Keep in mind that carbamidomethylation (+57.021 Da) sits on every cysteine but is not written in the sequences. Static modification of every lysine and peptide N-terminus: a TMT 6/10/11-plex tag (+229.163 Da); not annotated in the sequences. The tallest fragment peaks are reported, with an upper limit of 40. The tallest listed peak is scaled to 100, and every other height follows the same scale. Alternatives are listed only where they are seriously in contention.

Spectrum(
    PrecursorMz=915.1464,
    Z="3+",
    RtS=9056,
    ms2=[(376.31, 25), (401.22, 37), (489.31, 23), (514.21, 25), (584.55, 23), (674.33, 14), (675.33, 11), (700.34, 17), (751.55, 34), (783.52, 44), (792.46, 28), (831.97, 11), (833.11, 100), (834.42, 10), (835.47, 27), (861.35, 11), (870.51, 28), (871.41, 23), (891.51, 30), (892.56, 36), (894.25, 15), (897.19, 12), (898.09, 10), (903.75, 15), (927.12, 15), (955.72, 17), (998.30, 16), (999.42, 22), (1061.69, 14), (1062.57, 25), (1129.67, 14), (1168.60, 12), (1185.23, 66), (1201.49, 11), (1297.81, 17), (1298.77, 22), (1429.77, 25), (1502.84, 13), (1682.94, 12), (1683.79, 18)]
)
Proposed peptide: SGETSDTFISDLTVGLGCGQLK (prob. 0.90)
Molecular formula: C112[13C]8H197N27[15N]2O41S; Calculated monoisotopic mass: 2742.4152 Da; Backbone bonds with an ion: 9 of 21; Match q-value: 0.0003; Protein: phosphopyruvate hydratase (PAPYR_1396, A0SNX4); Taxon: Paratrimastix pyriformis; Neutral mass: 2742.417 Da; Order not shown by the fragments: S1-I9, S10-T13, G19-Q20
Ion assignments: 376.31: y1; 489.31: y2; 584.55: b9^2; 674.33: y4; 783.52: b13-H2O^2; 792.46: b13^2; 833.11: b14-H2O^2; 834.42: y5; 861.35: b15-H2O^2; 870.51: b15^2; 891.51: y6; 927.12: b16^2; 955.72: b17^2; 1061.69: y8; 1682.94: b14

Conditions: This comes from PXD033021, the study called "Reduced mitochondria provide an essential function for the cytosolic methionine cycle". Organism: Paratrimastix pyriformis. Sample conditions: material: cells; tmt channels: differential centrifugation subcellular fractions (LOPIT). Digestion was done with trypsin. For these measurements the instrument was Orbitrap Fusion and fragmentation was done by CID. The fragment scans are low resolution (about ±0.5 m/z).